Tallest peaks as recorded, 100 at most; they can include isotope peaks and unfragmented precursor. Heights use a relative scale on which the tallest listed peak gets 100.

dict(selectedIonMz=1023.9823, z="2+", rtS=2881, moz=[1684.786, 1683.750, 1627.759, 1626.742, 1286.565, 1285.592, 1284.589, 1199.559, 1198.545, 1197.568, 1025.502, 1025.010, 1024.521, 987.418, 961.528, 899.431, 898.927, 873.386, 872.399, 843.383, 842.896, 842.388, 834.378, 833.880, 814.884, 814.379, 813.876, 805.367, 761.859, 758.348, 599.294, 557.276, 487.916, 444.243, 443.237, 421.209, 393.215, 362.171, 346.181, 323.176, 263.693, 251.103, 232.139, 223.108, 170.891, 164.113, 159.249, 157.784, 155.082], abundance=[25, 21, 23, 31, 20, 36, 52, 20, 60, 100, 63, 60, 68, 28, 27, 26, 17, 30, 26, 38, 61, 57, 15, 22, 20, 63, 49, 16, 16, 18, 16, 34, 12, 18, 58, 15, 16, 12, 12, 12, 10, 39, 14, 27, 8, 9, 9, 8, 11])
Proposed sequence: SYLGPGSTSPLDNSNNPNGR, 99%
Molecular formula: C84H131N27O33
Precursor error: +4.8 ppm
Intensity explained: 65%
Cleavages seen: 12 of 19
Taxon: Mus musculus
Measured neutral mass: 2045.950 Da
Order not shown by the fragments: S1-Y2, P5-T8, P10-L11, S14-N15, G19-R20
Marked peaks:
232.139  y2
346.181  y3
443.237  y4
557.276  y5
758.348  y7
872.399  y8
987.418  y9
1197.568  y11
599.294  y11 2+
1284.589  y12
1626.742  y16
813.876  y16 2+
1683.750  y17
842.388  y17 2+
898.927  y18 2+
251.103  b2
421.209  b4
805.367  y16-NH3 2+
833.880  y17-NH3 2+
223.108  a2
393.215  a4
155.082  internal GP
444.243  y4 iso1
814.379  y16 2+ iso1
814.884  y16 2+ iso2
834.378  y17-NH3 2+ iso1
842.896  y17 2+ iso1
899.431  y18 2+ iso1
1285.592  y12 iso1
1627.759  y16 iso1

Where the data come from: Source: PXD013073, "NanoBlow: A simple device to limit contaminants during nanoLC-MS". Sample source (organism): Mus musculus. Conditions of this sample: material: brain tryptic digest; dose: 100 ng peptide injected. Peptides were generated by digestion with trypsin. These are HCD spectra acquired on Q Exactive.